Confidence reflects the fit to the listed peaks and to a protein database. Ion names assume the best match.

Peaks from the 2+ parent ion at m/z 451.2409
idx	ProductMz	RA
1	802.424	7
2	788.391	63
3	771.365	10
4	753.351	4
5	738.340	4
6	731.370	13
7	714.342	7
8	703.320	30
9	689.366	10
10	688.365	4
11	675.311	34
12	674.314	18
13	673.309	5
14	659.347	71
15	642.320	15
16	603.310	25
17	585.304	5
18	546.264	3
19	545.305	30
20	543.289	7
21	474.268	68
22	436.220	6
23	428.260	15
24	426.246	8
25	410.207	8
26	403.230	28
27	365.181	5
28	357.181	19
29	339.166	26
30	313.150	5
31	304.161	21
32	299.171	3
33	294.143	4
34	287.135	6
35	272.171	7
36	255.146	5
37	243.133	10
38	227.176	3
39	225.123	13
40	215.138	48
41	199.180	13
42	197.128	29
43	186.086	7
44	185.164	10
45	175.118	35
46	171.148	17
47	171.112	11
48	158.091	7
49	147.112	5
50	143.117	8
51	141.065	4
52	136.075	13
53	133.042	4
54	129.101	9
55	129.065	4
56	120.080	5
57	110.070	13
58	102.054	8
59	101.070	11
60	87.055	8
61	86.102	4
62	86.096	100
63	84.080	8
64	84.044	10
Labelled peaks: immonium E-H2O (84.044) | immonium L/I (86.096) | immonium Q (101.070) | immonium E (102.054) | a2 (143.117) | y1-NH3 (158.091) | b2 (171.112) | y1 (175.118) | int GQ (186.086) | int LE-CO (215.138) | int LE-H2O (225.123) | int LE (243.133) | y2-NH3 (287.135) | b3 (299.171) | y2 (304.161) | y6-H2O++ (357.181) | b4-H2O (410.207) | y4 (474.268) | y5-H2O (585.304) | y5 (603.310) | y6-NH3 (714.342) | y6 (731.370) | y7-NH3 (771.365) | y7 (788.391)
Peptide: LGQEGLER
Chance of being right: 99%
Could also be: n/a
Formula: C37H64N12O14
Monoisotopic mass: 900.4665 Da
Order taken from the database: G5-L6

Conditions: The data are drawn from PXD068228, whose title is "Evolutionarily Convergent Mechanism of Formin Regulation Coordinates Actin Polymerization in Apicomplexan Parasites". The sample was taken from Toxoplasma gondii ME49. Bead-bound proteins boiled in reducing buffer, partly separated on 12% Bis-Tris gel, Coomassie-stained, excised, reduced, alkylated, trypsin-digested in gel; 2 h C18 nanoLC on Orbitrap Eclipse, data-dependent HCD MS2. Sample details: strain: ME49; extract: in-gel tryptic digest. The proteins were cleaved with trypsin. The experiment used Orbitrap Eclipse as its mass spectrometer.